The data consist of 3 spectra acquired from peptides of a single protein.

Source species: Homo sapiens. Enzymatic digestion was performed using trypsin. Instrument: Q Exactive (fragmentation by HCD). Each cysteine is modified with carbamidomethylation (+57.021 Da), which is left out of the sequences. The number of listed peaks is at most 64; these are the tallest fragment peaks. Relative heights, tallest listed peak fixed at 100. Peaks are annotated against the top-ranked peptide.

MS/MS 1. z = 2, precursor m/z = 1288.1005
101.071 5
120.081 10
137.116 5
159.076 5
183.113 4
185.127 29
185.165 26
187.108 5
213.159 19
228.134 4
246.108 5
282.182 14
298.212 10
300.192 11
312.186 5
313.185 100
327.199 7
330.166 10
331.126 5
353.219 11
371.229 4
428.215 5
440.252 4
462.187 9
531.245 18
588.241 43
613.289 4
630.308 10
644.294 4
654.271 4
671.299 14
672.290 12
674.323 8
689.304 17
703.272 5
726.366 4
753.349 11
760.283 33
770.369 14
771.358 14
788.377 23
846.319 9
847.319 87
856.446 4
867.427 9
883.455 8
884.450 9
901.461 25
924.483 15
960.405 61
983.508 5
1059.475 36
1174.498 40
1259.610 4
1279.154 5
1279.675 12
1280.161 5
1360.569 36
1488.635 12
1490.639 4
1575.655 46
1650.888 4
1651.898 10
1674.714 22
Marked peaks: y1 = 185.13, y2 = 313.19, y3 = 428.22, y4 = 588.24, y5 = 703.27, y6 = 760.28, y7 = 847.32, y8 = 960.41, y9 = 1059.48, y10 = 1174.50, y11 = 1360.57, y12 = 1488.64, y13 = 1575.66, y14 = 1674.71, b2 = 213.16, b3 = 300.19, b4 = 371.23, b7 = 674.32, b8 = 788.38, b9 = 901.46, b3-18 = 282.18, b4-18 = 353.22, b5-18 = 440.25, b8-18 = 770.37, b8-17 = 771.36, b9-18 = 883.46, b10-17 = 983.51, a2 = 185.17, internal SA = 159.08, internal VS = 187.11, internal NI = 228.13, internal SAS = 246.11, internal NIV = 327.20, internal TDN = 331.13, Q immonium = 101.07
Call: LVSASTDNIVSQWDVLSGDCDQR(+10)
Estimated confidence: 0.99
Also possible: none in contention

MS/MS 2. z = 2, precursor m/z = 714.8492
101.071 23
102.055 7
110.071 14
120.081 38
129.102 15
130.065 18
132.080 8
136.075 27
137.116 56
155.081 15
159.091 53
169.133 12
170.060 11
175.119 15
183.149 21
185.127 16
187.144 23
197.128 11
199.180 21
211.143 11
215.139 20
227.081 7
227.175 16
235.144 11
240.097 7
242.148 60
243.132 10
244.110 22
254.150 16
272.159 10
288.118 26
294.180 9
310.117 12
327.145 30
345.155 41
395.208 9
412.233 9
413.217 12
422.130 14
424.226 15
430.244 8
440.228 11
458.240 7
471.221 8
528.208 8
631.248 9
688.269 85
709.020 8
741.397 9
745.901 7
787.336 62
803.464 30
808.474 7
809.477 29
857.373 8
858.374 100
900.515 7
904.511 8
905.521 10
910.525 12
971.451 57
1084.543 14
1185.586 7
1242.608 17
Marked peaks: y1 = 185.13, y2 = 242.15, y4 = 471.22, y5 = 631.25, y6 = 688.27, y7 = 787.34, y8 = 858.37, y9 = 971.45, y10 = 1084.54, y11 = 1185.59, y12 = 1242.61, b2 = 244.11, b3 = 345.16, b4 = 458.24, b3-18 = 327.15, b4-18 = 440.23, a4 = 430.24, internal TL-28 = 187.14, internal TL-18 = 197.13, internal LL-28 = 199.18, internal TL = 215.14, internal LL = 227.18, internal GTL-18 = 254.15, internal GTL = 272.16, W immonium = 159.09
Call: WGTLLAVGCNDGR(+10)
Estimated confidence: 0.99
Also possible: none in contention

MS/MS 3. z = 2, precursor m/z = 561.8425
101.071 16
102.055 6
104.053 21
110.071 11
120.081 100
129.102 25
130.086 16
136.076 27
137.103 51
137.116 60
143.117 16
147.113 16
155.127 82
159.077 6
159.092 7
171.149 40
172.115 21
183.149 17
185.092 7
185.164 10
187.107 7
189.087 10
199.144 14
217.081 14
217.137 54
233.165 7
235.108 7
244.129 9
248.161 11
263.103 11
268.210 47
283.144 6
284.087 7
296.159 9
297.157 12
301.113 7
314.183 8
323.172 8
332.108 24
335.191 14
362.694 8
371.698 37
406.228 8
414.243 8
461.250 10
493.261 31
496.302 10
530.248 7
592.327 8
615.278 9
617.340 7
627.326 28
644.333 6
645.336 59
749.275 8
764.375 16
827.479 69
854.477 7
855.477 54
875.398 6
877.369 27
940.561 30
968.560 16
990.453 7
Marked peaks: y1 = 155.13, y2 = 268.21, b2 = 314.18, b3 = 461.25, b5 = 645.34, b5^2 = 323.17, b6^2 = 371.70, b7 = 855.48, b8 = 968.56, y1-18 = 137.12, b2-17 = 297.16, b5-18 = 627.33, b6-18^2 = 362.69, a5 = 617.34, a7 = 827.48, a8 = 940.56, F immonium = 120.08
Call: FR(+10)FPSPILK(+8)
Estimated confidence: 0.99
Also possible: none in contention

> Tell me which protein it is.
Retinoblastoma-binding protein 5 (RBBP5, Q15291).

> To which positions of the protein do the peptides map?
WGTLLAVGCNDGR (35-47), LVSASTDNIVSQWDVLSGDCDQR (81-103), FRFPSPILK (104-112).

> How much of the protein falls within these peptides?
45 of 538 residues; coverage 8%.